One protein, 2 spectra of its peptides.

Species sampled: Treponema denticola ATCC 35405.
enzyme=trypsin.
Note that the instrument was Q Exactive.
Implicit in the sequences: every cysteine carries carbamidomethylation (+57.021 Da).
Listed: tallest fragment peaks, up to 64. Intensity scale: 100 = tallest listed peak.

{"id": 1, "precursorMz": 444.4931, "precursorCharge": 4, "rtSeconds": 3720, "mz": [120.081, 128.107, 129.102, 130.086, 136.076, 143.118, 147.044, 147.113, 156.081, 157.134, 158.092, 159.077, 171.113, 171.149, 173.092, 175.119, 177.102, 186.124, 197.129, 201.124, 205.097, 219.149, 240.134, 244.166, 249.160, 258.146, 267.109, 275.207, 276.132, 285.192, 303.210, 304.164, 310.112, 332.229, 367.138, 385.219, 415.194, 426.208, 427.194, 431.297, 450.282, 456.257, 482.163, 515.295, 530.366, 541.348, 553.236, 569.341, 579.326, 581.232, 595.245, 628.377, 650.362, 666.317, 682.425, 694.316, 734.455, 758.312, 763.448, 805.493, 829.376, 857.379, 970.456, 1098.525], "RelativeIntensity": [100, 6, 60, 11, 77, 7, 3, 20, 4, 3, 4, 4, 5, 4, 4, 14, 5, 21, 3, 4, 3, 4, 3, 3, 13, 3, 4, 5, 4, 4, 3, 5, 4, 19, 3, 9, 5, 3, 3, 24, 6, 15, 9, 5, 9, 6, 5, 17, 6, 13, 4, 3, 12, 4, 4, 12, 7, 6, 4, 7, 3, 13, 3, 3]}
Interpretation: YLN(+0.98)GHGDVIAGFVVGKK
Estimated probability: 0.90
Alternatives: -
Identified fragments: immonium F (120.081), y1-H2O (129.102), y1-NH3 (130.086), immonium Y (136.076), y1 (147.113), GF-CO internal (177.102), GK internal (186.124), GF internal (205.097), a2 (249.160), y2 (275.207), AGF internal (276.132), VGK internal (285.192), GFV internal (304.164), N(+0.98)GH internal (310.112), y3 (332.229), N(+0.98)GHG internal (367.138), y4 (431.297), y5 (530.366), y7 (734.455), b7 (758.312), y8 (805.493), b8 (857.379), b9 (970.456), b11 (1098.525)

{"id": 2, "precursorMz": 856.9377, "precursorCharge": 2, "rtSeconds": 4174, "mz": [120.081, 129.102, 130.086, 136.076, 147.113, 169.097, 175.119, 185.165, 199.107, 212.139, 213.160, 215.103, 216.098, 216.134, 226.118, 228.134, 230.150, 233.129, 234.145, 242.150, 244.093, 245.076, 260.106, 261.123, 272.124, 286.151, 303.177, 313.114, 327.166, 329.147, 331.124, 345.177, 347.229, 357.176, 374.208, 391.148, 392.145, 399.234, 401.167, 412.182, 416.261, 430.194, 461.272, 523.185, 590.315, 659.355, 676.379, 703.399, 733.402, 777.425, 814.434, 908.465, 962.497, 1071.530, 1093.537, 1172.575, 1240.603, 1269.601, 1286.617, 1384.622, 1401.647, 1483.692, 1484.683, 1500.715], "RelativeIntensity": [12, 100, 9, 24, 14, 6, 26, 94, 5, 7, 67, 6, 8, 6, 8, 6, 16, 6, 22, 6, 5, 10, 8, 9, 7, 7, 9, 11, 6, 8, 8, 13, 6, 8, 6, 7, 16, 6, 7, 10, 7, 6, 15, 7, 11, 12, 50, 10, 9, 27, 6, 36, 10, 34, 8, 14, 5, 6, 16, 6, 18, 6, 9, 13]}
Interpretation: VIVDNTYMTPYLQR
Estimated probability: 0.99
Alternatives: -
Identified fragments: immonium Y (136.076), y1 (175.119), a2 (185.165), TP internal (199.107), b2 (213.160), VD internal (215.103), NT internal (216.098), PY-CO internal (233.129), LQ internal (242.150), PY internal (261.123), y2-NH3 (286.151), y2 (303.177), DNT-H2O internal (313.114), VDN internal (329.147), DNT internal (331.124), PYL internal (374.208), y3-NH3 (399.234), y3 (416.261), VDNT internal (430.194), y5-NH3 (659.355), y5 (676.379), y6 (777.425), y7 (908.465), y8 (1071.530), y9 (1172.575), y10-NH3 (1269.601), y10 (1286.617), y11-NH3 (1384.622), y11 (1401.647), y12-NH3 (1483.692), y12-NH3 13C (1484.683), y12 (1500.715)

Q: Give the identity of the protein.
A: L-methionine gamma-lyase (megL, Q73KL7).

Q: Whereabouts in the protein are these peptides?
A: VIVDNTYMTPYLQR (185-198), YLNGHGDVIAGFVVGKK (214-230).

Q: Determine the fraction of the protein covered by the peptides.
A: 31 of 401 residues; coverage 8%.